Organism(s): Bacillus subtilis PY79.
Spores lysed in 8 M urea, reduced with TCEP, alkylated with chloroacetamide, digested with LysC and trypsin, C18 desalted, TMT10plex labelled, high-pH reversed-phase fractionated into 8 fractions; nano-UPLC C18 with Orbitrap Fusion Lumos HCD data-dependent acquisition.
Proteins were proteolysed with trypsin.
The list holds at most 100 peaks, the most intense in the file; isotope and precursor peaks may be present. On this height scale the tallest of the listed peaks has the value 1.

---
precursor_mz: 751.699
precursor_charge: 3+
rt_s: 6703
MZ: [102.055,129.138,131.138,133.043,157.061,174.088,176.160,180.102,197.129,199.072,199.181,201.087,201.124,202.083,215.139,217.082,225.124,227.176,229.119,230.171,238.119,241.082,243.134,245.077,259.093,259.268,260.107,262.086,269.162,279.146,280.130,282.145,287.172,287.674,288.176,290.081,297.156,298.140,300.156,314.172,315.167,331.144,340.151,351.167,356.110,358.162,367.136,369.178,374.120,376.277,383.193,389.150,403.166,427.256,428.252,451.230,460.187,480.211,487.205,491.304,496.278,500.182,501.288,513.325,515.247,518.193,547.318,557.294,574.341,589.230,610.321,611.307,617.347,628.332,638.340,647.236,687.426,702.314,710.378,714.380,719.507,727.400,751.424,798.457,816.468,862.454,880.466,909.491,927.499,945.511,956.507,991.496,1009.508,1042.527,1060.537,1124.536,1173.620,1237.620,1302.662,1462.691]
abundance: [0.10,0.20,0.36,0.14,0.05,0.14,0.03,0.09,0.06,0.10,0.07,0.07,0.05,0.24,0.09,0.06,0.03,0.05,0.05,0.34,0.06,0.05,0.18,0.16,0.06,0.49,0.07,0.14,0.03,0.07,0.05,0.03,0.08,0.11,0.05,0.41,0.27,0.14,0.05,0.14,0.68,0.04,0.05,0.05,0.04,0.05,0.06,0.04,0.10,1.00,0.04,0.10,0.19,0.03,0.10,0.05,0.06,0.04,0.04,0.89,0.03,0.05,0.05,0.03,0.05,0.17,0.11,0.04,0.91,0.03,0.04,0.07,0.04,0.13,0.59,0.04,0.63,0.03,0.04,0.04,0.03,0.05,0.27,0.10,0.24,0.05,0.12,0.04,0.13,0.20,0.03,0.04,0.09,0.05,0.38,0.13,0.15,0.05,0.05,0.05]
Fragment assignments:
| m/z | ion |
|---|---|
| 376.277 | y1 |
| 574.341 | y3-CH4SO |
| 491.304 | y2 |
| 315.167 | b3 |
| 687.426 | y4-CH4SO |
| 638.340 | y3 |
| 1060.537 | y7-CH4SO |
| 131.138 | tag reporter |
| 230.171 | intact tag |
| 297.156 | b3-H2O |
| 202.083 | b2 |
| 816.468 | y5-CH4SO |
| 129.138 | tag reporter |
| 945.511 | y6-CH4SO |
| 403.166 | internal C(cam)EL |
| 518.193 | internal C(cam)ELD |
| 1173.620 | y8-CH4SO |
| 298.140 | b3-NH3 |
| 174.088 | a2 |
| 314.172 | internal IEA |
| 133.043 | Imm-C(cam) |
| 1124.536 | y7 |
| 628.332 | b6 |
| 880.466 | y5 |
| 428.252 | b4 |
| 102.055 | Imm-E |
| 389.150 | internal VC(cam)E |
| 374.120 | internal DEE |
| 1009.508 | y6 |
| 287.172 | a3 |
| 611.307 | b6-NH3 |
| 460.187 | internal EAVC(cam) |
| 727.400 | b7 |
| 340.151 | internal ELD-H2O |
| 862.454 | y5-H2O |
| 1462.691 | y10-CH4SO |
| 358.162 | internal ELD |
| 1237.620 | y8 |
| 1302.662 | y9-CH4SO |
| 300.156 | internal EAV |
| 991.496 | y6-H2O |
| 487.205 | internal ELDE |
| 557.294 | b5 |
| 610.321 | b6-H2O |
| 710.378 | b7-NH3 |
| 331.144 | internal AVC(cam) |
| 356.110 | internal DEE-H2O |
| 427.256 | internal LIEA |
| 282.145 | internal EAV-H2O |
Sequence: NSLIEAVC(cam)ELDEELM(ox)DK(tmt)
How sure: 0.99
Modified residues: carbamidomethylation on C8, oxidation on M15 and a TMT 6/10/11-plex tag on K17
Theoretical neutral mass: 2252.0755 Da
Source protein: Elongation factor G (fusA, P80868)
Protein positions: 212-228
Order not shown by the fragments: N1-S2, C8-E9, E13-L14